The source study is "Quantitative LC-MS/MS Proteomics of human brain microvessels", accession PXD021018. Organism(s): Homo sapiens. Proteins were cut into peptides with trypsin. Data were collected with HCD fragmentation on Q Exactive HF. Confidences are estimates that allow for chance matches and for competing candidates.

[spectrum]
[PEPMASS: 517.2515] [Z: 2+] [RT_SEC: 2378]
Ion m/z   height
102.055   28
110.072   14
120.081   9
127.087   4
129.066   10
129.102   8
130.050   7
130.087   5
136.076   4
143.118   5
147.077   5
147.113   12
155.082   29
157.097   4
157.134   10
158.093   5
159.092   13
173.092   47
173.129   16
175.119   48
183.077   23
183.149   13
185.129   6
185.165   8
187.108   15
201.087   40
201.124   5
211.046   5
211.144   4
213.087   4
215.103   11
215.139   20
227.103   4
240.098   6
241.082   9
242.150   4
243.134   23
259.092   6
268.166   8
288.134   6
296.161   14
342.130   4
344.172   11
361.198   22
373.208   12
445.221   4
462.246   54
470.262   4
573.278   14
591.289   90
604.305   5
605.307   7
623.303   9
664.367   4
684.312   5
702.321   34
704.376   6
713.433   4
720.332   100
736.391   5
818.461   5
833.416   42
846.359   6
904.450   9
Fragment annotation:
175.119,y1
361.198,y2
462.246,y3
591.289,y4
720.332,y5
833.416,y6
904.450,y7
201.087,b2
158.093,y1-NH3
344.172,y2-NH3
445.221,y3-NH3
573.278,y4-H2O
702.321,y5-H2O
183.077,b2-H2O
296.161,b3-H2O
102.055,a1
173.092,a2
157.134,int(AL-CO)
185.129,int(AL)
215.139,int(LE-CO)
241.082,int(EE-H2O)
243.134,int(LE)
259.092,int(EE)
288.134,int(TW)
159.092,imm. W
Assignment: EALEETWR (near certain)
Molecular formula: C45H68N12O16
Monoisotopic mass: 1032.4876 Da
Error: +0.8 ppm
Bond coverage: 7 of 7
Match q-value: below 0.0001
Protein: Spectrin alpha chain, non-erythrocytic 1 (SPTAN1, Q13813)
Location: 2173-2180
Protein's organism: Homo sapiens
Measured neutral mass: 1032.488 Da
Peptide ends: one end was not made by the enzyme
Order not shown by the fragments: none